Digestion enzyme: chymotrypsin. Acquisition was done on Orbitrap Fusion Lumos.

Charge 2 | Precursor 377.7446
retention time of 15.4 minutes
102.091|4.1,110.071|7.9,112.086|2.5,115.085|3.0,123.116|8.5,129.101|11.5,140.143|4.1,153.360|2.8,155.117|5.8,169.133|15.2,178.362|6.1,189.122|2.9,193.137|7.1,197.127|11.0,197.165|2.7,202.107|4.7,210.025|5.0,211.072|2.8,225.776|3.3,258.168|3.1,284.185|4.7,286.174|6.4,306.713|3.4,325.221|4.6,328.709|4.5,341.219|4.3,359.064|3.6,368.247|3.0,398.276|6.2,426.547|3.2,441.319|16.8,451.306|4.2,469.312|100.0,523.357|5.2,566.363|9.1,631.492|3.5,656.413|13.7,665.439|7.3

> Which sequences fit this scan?
KVGLAPVA
Reliability: 99%
Alternative assignments: n/a

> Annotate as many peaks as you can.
{"int PV-CO": 169.13, "y2+": 189.12, "int PV": 197.13, "y3+": 286.17, "int VGLA": 341.22, "b4+": 398.28, "a5+": 441.32, "b5-H2O+": 451.31, "b5+": 469.31, "b6+": 566.36, "b7+": 665.44}

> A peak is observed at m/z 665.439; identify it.
At m/z 665.439 the ion is b7+, which denotes the first 7 residues (KVGLAPV), charge 1+.

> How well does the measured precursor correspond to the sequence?
Calculation gives m/z 377.7447, hence an error of -0.3 ppm.

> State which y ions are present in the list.
y2 and y3.